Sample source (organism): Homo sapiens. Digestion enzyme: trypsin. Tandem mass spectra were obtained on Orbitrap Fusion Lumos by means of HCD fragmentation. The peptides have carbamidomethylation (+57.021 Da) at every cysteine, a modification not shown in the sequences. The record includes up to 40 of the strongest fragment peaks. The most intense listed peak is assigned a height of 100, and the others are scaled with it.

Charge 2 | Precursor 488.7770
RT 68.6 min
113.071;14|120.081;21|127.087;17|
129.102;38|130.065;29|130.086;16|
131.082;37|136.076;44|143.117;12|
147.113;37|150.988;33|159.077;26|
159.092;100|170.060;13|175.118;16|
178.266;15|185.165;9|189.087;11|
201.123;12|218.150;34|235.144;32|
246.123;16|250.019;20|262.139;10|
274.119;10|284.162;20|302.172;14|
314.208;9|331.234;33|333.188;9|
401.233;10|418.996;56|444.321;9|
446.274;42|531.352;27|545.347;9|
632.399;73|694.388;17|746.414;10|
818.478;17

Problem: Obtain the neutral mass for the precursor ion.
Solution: The m/z less the proton mass (1.00728), all multiplied by 2, is 975.539 Da.

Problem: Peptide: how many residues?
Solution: Peptide length = 9 residues.

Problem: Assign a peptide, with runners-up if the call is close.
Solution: ASWTSILAK, secure, 99%

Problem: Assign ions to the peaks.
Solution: {"129.102": "y1-H2O", "130.086": "y1-NH3", "131.082": "a2", "147.113": "y1", "159.077": "b2", "159.092": "imm(W)", "189.087": "int(TS)", "201.123": "y2-NH3", "218.150": "y2", "246.123": "int(SW-CO)", "274.119": "int(SW)", "284.162": "int(TSI-H2O)", "302.172": "int(TSI)", "314.208": "y3-NH3", "331.234": "y3", "401.233": "y7-NH3(2+)", "444.321": "y4", "531.352": "y5", "632.399": "y6", "818.478": "y7"}